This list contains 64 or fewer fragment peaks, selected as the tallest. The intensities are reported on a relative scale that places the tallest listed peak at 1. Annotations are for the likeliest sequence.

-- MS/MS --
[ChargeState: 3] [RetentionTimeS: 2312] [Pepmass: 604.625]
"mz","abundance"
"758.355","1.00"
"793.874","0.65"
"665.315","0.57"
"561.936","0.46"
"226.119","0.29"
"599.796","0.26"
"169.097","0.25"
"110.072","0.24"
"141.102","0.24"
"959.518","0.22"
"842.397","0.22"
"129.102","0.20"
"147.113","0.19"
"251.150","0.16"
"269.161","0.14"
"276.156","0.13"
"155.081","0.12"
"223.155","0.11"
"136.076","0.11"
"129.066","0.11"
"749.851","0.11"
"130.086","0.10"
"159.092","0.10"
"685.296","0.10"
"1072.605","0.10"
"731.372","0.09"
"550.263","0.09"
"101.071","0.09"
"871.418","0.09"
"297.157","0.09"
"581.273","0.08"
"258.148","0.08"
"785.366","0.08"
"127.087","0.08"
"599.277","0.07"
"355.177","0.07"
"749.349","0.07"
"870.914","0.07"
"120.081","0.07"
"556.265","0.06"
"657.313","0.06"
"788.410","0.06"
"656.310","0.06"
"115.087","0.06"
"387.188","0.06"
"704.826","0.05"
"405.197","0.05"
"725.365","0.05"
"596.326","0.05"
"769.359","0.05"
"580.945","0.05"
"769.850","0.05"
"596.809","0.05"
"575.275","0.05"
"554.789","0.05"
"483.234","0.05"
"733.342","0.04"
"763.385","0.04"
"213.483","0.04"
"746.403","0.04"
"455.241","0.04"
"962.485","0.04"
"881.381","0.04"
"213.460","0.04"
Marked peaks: 147.11 -> y1 +K; 276.16 -> y2 +E; 405.20 -> y3 +E; 599.28 -> y5 +GH; 550.26 -> y9 2+; 599.80 -> y10 2+ +V; 665.32 -> y11 2+ +M; 758.36 -> y12 2+ +W; 793.87 -> y13 2+ +A; 842.40 -> y14 2+ +P; 561.94 -> y14 3+; 870.91 -> y15 2+ +G; 580.95 -> y15 3+; 129.07 -> b2 +AG; 226.12 -> b3 +P; 297.16 -> b4 +A; 483.23 -> b5 +W; 129.10 -> y1-H2O; 130.09 -> y1-NH3; 258.15 -> y2-H2O; 387.19 -> y3-H2O; 581.27 -> y5-H2O; 656.31 -> y11-H2O 2+; 749.35 -> y12-H2O 2+; 749.85 -> y12-NH3 2+; 785.37 -> y13-NH3 2+; 101.07 -> a2; 269.16 -> a4; 455.24 -> a5; 127.09 -> GP-CO internal; 141.10 -> PA-CO internal; 155.08 -> GP internal; 169.10 -> PA internal; 355.18 -> PAW internal; 110.07 -> imm. H; 159.09 -> imm. W; 871.42 -> y15 2+ 13C
Proposed sequence: AGPAWMVTRNEGHEEK
Est. probability: 0.99
Runners-up: n/a
Modified residues: none | Molecular formula: C77H118N24O25S | Intensity explained: 78% | Bond coverage: 11 of 15 | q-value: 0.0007 | Residues whose order the peaks leave open: T8-E11, G12-H13

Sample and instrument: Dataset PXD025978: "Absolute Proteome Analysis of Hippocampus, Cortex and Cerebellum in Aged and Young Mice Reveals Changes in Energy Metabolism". The material is from Mus musculus. Digest: trypsin. Acquisition: HCD on Q Exactive HF.